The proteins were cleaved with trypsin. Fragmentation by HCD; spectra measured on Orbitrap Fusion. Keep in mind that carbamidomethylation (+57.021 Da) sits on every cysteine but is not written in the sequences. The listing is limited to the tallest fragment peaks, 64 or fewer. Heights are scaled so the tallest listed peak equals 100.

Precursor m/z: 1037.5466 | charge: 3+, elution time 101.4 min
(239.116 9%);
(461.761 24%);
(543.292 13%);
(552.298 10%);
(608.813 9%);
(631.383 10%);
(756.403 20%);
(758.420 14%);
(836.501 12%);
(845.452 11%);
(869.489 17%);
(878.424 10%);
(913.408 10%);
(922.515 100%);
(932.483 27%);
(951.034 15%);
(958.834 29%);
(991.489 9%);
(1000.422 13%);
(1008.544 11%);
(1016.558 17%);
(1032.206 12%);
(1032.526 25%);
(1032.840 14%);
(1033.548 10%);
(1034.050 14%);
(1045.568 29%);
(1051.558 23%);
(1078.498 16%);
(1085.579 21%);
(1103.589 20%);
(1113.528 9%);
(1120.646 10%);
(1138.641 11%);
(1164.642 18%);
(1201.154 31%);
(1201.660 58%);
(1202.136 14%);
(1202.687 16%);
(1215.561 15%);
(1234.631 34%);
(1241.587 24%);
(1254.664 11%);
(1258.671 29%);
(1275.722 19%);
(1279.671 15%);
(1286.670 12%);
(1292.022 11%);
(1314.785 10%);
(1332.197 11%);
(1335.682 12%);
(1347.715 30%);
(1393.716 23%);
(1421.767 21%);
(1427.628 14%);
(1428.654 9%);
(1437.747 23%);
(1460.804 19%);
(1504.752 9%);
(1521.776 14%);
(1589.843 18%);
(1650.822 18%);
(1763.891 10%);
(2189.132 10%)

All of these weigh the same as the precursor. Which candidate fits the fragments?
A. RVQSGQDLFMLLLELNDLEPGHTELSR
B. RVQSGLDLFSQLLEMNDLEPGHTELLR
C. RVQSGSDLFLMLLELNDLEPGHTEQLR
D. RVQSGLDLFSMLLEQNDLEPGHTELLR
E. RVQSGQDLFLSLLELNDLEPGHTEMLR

D, peptide RVQSGLDLFSMLLEQNDLEPGHTELLR. The number of matched b and y ions is 0 for A, 13 for B, 9 for C, 19 for D and 0 for E.

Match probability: 99%
Assigned peaks:
ion	m/z
y5	631.383
y8	922.515
y8²⁺	461.761
y9	1051.558
y10	1164.642
y11	1279.671
y12	1393.716
y13	1521.776
y14	1650.822
y15	1763.891
b7	756.403
b8	869.489
b9	1016.558
b10	1103.589
b10²⁺	552.298
b11	1234.631
b12	1347.715
b13	1460.804
b14	1589.843
y9-H2O	1033.548
y13-NH3	1504.752
b10-H2O	1085.579
b10-H2O²⁺	543.292
b11-H2O²⁺	608.813
int(HT)	239.116